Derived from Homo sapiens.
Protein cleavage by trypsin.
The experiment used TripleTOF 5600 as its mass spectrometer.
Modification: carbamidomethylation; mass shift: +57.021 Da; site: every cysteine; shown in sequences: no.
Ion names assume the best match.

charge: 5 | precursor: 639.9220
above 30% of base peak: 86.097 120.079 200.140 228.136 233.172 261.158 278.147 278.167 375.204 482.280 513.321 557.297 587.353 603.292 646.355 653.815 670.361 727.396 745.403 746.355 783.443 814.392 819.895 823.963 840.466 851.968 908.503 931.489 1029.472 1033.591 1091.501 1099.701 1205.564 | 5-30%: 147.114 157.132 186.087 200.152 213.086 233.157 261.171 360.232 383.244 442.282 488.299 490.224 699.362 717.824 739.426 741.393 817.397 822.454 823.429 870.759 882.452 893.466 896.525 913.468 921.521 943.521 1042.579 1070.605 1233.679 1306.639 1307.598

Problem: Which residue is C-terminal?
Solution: The residue is lysine (K).

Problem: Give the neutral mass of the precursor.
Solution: Subtract 1.00728 from the m/z and multiply the result by 5: 3194.574 Da.

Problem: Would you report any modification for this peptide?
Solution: No, none.

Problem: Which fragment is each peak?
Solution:
- 200.140: a2
- 746.355: y12²⁺
- 375.204: b3
- 120.079: imm(F)
- 653.815: y10²⁺
- 228.136: b2
- 86.097: imm(L/I)
- 931.489: y7
- 1205.564: y9
- 587.353: b5
- 1091.501: y8
- 819.895: y13²⁺
- 727.396: y6-H2O
- 745.403: y6
- 603.292: y9²⁺
- 490.224: y4
- 360.232: internal-FLV
- 488.299: b4
- 717.824: y11²⁺
- 442.282: internal-ATLR
- 913.468: y7-H2O
- 1306.639: y10
- 147.114: y1

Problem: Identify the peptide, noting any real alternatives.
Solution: NIFLVAATLRPETMFGQTNCWVRPDMK [confident]

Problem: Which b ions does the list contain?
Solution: b2, b3, b4 and b5.

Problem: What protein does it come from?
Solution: Leucine--tRNA ligase, cytoplasmic (LARS1, Q9P2J5), residues 286 to 312.

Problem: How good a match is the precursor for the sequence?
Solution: The theoretical value, m/z 639.9238, yields a relative error of -2.9 ppm.

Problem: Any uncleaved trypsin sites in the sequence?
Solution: Count: 0.